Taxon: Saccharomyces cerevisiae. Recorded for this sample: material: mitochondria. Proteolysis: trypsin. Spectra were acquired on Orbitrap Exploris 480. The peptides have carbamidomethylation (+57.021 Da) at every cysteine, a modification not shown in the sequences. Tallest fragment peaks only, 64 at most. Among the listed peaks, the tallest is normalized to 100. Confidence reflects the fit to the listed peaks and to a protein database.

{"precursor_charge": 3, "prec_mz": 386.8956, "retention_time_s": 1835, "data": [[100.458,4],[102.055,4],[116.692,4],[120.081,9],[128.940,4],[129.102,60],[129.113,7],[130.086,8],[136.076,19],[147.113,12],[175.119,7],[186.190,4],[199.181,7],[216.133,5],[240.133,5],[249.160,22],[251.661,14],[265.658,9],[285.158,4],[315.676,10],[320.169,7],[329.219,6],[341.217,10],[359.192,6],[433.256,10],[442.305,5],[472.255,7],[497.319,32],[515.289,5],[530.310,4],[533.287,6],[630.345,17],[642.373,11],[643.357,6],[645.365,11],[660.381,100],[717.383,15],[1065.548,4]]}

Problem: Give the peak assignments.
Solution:
147.113: y1
533.287: y4
630.345: y5
315.676: y5++
717.383: y6
359.192: y6++
216.133: b2
329.219: b3
442.305: b4
129.102: y1-H2O
130.086: y1-NH3
515.289: y4-H2O
102.055: immonium E

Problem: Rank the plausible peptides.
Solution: SKLLSPEEKK
Confidence: 99%

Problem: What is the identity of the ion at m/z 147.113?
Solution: m/z 147.113 is due to y1, that is, the last residue (K), charge 1+.